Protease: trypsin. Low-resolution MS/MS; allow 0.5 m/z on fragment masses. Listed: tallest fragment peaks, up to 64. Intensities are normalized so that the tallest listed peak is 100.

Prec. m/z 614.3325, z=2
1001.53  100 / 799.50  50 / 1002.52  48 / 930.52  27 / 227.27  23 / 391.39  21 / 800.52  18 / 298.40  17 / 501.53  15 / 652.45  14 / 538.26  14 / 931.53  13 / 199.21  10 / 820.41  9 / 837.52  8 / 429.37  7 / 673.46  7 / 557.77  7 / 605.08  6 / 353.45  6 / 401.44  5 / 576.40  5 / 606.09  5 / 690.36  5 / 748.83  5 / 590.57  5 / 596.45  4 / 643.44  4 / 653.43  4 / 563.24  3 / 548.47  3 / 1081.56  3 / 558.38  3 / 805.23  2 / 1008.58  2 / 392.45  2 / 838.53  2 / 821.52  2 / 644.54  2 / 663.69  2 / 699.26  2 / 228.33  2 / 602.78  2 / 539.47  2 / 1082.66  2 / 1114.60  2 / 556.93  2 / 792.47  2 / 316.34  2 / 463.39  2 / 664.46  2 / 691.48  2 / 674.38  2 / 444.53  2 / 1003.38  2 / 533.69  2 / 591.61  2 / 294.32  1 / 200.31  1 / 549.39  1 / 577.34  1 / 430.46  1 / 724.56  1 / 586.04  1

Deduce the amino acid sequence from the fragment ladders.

Precursor at m/z 614.3325 and 2+, hence neutral mass 1226.650 Da.

Start at 19.018 (water plus a proton) and follow the y series from the C-terminus:
y(n) 391.39: +372.37 = a mass that would fit W + W
y(n) 538.26: +146.87 = F
y(n) 652.45: +114.19 = N
y(n) 799.50: +147.05 = F
y(n) 930.52: +131.02 = M
y(n) 1001.53: +71.01 = A
Beyond the last y ion, up to the whole peptide (MH+): 226.13 = possibly E + P, or L/I + L/I

b series from the N-terminal end, starting value H+ (1.007):
b2 227.27: +226.26 = possibly E + P, or L/I + L/I
b3 298.40: +71.13 = A
b4 429.37: +130.97 = M
b5 576.40: +147.03 = F
b6 690.36: +113.96 = N
b7 837.52: +147.16 = F
b9 1081.56: +244.04 = possibly D + E, or F + P, or L/I + M, or M(+15.99) + P
The gap from the last b ion to the whole peptide (MH+, less water) is 128.09, which corresponds to K/Q

Putting the steps together: (226.26 Da)AMFNF(244.04 Da)(K/Q). This is not a full sequence.

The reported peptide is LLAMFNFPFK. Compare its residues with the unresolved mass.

LL weighs 226.168, for the gap of 226.26.
PF weighs 244.121, for the gap of 244.04.
Calculated mass 1226.652 Da; observed 1226.650 Da.

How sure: 0.99
Ions assigned:
| m/z | ion |
|---|---|
| 391.39 | y3 |
| 538.26 | y4 |
| 652.45 | y5 |
| 799.50 | y6 |
| 930.52 | y7 |
| 1001.53 | y8 |
| 501.53 | y8++ |
| 557.77 | y9++ |
| 227.27 | b2 |
| 298.40 | b3 |
| 429.37 | b4 |
| 576.40 | b5 |
| 690.36 | b6 |
| 837.52 | b7 |
| 1081.56 | b9 |
| 558.38 | b5-H2O |
| 673.46 | b6-NH3 |
| 820.41 | b7-NH3 |
| 199.21 | a2 |
| 401.44 | a4 |
| 548.47 | a5 |
| 392.45 | y3 isotope |
| 430.46 | b4 isotope |
| 577.34 | b5 isotope |
| 653.43 | y5 isotope |
| 674.38 | b6-NH3 isotope |
| 691.48 | b6 isotope |
| 800.52 | y6 isotope |
| 821.52 | b7-NH3 isotope |
| 838.53 | b7 isotope |
| 931.53 | y7 isotope |
| 1002.52 | y8 isotope |
| 1082.66 | b9 isotope |